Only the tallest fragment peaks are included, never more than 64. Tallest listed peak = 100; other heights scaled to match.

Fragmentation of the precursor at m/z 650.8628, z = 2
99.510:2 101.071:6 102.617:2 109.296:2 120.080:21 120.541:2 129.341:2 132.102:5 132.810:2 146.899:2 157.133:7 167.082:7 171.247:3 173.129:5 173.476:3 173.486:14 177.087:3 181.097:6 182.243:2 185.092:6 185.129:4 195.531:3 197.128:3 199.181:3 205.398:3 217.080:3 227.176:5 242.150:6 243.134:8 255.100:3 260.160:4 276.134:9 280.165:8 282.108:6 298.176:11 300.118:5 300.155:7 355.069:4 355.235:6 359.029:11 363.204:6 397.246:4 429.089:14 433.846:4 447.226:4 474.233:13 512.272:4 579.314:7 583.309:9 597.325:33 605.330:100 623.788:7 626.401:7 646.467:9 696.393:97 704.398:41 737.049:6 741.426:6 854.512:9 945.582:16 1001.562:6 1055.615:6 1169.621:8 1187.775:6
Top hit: ALDPSLVPTFQL (99%)
PTMs: none | Monoisotopic mass: 1299.7075 Da | Error: +2.8 ppm | Intensity explained: 68% | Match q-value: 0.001 | Organism: Homo sapiens | Precursor neutral mass: 1299.711 Da | Order not fixed by the main ion series: A1-L2, P4-L6, P8-F10
Annotated peaks:
y1	132.102
y2	260.160
y5	605.330
y6	704.398
y9	1001.562
b2	185.129
b3	300.155
b6	597.325
b7	696.393
b11	1169.621
y2-H2O	242.150
y2-NH3	243.134
b6-H2O	579.314
a2	157.133
internal PS-H2O	167.082
internal PS	185.092
internal VP	197.128
internal FQ	276.134
internal PSL-H2O	280.165
internal DPS-H2O	282.108
internal PSL	298.176
internal DPS	300.118
internal PSLV	397.246
internal PTFQ	474.233
immonium Q	101.071
immonium F	120.080

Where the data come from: Species: Homo sapiens. Recorded for this sample: run type: fraction series; strain: SK-N-MC expressing HLA-A*02:01; material: cells; health: Ewing sarcoma; treatment: untreated; extract: HLA class I peptides (bb7.2 immunoprecipitation); fraction: 9. No protease was used to prepare these peptides. The mass spectrometer was Orbitrap Fusion.